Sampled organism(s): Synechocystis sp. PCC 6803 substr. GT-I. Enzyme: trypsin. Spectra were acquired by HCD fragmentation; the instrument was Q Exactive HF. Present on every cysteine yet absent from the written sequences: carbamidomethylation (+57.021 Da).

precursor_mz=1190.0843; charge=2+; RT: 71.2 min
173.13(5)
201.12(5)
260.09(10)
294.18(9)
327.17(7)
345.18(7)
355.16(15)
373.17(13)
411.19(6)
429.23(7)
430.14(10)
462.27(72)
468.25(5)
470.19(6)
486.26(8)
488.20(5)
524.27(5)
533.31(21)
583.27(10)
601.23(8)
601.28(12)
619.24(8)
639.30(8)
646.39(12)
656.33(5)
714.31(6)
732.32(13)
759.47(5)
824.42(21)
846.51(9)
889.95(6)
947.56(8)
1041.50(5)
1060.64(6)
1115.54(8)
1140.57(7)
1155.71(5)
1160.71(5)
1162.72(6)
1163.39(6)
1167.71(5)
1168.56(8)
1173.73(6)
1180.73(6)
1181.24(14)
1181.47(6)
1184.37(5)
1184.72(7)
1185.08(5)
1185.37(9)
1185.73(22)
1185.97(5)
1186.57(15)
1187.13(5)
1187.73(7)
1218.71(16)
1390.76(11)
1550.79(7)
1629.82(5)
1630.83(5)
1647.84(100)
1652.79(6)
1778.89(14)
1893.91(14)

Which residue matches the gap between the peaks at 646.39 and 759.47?
Measured gap 113.08 versus residue mass 113.08: a match to leucine or isoleucine (L/I).

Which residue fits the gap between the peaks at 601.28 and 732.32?
The residue matching the gap of 131.04 is methionine (M), residue mass 131.04.

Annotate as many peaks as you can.
173.13,internal SL-CO
201.12,internal SL
260.09,b3
294.18,y2
345.18,a4
355.16,b4-H2O
373.17,b4
429.23,internal DSLL
430.14,internal PCGD
462.27,y4
468.25,b5-H2O
486.26,b5
533.31,y5
583.27,b6-H2O
601.28,b6
646.39,y6
714.31,b7-H2O
732.32,b7
759.47,y7
824.42,y16++
846.51,y8
889.95,y17++
947.56,y9
1060.64,y10
1218.71,y12
1390.76,y14
1550.79,y15
1629.82,y16-H2O
1630.83,y16-H2O isotope
1647.84,y16
1778.89,y17
1893.91,y18

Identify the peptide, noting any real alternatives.
GDSLLDMPCGDGTLTSLLAPAFK, 99%